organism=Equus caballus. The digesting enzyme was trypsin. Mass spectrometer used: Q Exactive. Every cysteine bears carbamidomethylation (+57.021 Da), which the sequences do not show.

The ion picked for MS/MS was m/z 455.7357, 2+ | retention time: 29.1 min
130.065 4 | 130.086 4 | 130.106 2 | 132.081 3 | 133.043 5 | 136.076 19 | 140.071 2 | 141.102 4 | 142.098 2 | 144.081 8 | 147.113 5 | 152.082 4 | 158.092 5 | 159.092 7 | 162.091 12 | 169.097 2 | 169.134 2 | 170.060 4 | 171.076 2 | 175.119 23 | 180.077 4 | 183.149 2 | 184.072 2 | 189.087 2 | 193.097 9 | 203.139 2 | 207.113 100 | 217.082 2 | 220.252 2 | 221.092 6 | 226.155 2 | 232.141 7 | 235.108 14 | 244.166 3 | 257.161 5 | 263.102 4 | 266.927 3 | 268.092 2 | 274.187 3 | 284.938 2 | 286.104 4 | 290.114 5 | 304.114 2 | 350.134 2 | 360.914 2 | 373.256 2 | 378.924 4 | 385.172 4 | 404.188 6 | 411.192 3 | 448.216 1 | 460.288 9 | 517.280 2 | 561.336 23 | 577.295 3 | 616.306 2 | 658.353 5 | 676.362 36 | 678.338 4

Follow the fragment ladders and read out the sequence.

The precursor m/z of 455.7357 at charge 2+ translates to a neutral mass of 909.457 Da.

In the y series, reading runs from the C-terminus and begins at water plus a proton (19.018):
y1 175.119: +156.101 = R
y2 274.187: +99.068 = V
y3 373.256: +99.069 = V
y4 460.288: +87.032 = S
y5 561.336: +101.048 = T
y6 676.362: +115.026 = D
Difference between MH+ and the last y ion: 234.10 = a gap that fits A + Y, or F + S, or H + P (order open)

b series | from N-terminus | start H+ (1.007):
b2 235.108: +234.101 = a gap that fits A + Y, or F + S, or H + P (order open)
b3 350.134: +115.026 = D

These steps get as far as <gap 234.101>DTSVVR, leaving the gaps open.

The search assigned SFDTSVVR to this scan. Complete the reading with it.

The gap of 234.101 is SF, calculated 234.100.
Calculated mass 909.456 Da; observed 909.457 Da.

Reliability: 0.99
Fragment ions: 158.09 -> y1-NH3 | 171.08 -> internal TS-H2O | 175.12 -> y1 | 189.09 -> internal TS | 207.11 -> a2 | 217.08 -> internal DT | 235.11 -> b2 | 257.16 -> y2-NH3 | 263.10 -> internal FD | 274.19 -> y2 | 286.10 -> internal DTS-H2O | 304.11 -> internal DTS | 350.13 -> b3 | 373.26 -> y3 | 460.29 -> y4 | 561.34 -> y5 | 658.35 -> y6-H2O | 676.36 -> y6